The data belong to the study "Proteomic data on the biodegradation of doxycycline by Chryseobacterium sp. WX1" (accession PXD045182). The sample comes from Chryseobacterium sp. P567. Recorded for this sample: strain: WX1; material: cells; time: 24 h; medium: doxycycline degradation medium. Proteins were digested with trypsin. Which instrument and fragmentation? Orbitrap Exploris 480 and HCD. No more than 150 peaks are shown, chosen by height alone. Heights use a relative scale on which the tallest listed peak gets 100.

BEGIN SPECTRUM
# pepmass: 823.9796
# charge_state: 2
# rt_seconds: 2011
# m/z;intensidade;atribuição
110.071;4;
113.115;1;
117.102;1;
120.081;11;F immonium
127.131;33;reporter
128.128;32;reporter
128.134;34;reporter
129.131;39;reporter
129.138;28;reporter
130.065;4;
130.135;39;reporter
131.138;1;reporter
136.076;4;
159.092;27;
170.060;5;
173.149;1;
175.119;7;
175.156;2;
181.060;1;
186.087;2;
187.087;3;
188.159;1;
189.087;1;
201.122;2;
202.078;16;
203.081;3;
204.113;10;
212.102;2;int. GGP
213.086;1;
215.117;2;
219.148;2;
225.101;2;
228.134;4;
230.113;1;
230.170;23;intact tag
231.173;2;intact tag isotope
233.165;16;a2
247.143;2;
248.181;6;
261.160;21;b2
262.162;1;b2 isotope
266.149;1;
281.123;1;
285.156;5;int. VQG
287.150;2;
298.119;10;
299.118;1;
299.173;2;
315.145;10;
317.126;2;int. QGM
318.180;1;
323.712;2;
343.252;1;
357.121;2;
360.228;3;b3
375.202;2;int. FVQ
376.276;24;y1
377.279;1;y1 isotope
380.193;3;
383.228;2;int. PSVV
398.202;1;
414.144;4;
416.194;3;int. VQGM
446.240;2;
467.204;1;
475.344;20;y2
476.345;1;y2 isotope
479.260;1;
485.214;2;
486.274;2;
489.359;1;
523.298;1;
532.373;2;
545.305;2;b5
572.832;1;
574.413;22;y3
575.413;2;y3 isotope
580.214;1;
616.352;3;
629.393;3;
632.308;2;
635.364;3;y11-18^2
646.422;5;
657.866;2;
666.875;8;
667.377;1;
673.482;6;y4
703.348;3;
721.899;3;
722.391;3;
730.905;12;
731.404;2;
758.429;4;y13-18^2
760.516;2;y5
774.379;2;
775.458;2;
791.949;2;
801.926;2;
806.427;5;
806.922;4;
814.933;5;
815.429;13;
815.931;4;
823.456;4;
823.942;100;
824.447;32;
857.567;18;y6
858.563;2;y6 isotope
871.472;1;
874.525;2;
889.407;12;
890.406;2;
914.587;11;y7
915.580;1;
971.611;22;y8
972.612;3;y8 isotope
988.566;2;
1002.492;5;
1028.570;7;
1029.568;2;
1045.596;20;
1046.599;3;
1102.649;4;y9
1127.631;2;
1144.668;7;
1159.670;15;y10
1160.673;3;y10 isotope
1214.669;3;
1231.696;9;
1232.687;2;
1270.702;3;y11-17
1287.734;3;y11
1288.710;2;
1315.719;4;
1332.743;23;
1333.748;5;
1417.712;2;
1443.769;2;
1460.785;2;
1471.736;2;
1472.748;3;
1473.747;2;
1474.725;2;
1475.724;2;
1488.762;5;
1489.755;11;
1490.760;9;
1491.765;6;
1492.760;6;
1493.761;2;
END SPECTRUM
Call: LFVQGMGGPSVVVK(tmt) (0.99)
Modified residues: a TMT 6/10/11-plex tag on K14
Share of listed intensity explained: 45%
From protein: DUF4270 family protein (EU348_14990, A0A411DQ15)
Location: 363-376
Neutral mass: 1645.945 Da
Order not shown by the fragments: L1-F2